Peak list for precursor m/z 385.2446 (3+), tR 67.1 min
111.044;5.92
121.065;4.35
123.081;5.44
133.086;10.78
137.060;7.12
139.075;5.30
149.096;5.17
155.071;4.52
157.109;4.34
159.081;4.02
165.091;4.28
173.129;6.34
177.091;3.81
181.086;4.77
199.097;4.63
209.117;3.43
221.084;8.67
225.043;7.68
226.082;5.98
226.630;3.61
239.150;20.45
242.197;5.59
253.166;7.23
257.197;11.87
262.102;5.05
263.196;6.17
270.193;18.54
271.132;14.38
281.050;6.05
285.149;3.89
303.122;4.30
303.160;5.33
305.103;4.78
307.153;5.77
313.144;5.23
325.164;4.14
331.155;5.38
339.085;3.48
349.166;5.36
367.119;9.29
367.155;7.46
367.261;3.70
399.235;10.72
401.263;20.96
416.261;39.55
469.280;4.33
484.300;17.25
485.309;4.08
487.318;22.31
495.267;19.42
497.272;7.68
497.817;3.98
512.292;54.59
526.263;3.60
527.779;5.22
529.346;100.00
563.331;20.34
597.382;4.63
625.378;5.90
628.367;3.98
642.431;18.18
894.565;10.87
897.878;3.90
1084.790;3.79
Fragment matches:
m/z 416.261: y3
m/z 529.346: y4
m/z 642.431: y5
m/z 270.193: b2
m/z 512.292: b4
m/z 625.378: b5
m/z 894.565: b7
m/z 399.235: y3-17
m/z 253.166: b2-17
m/z 495.267: b4-17
m/z 242.197: a2
m/z 484.300: a4
m/z 597.382: a5
m/z 469.280: int INQL
Best match: RINQLIRQL
Assignment confidence: secure
Molecular formula: C50H92N18O13
Error: +2.5 ppm
Matched intensity: 48%
Cleavages seen: 5 of 8
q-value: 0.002
Species: Homo sapiens
Stretches of unproven order: R1-I2, N3-Q4, Q8-L9

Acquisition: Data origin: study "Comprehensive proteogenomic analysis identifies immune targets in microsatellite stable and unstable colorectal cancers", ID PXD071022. The biological source of the sample is Homo sapiens. Sample conditions: material: primary tumor tissue (colon); clinical group: colorectal adenocarcinoma; extract: HLA class I peptides (W6/32 immunoprecipitation). The peptides were analyzed without enzymatic digestion. Tandem mass spectra were obtained on Orbitrap Ascend.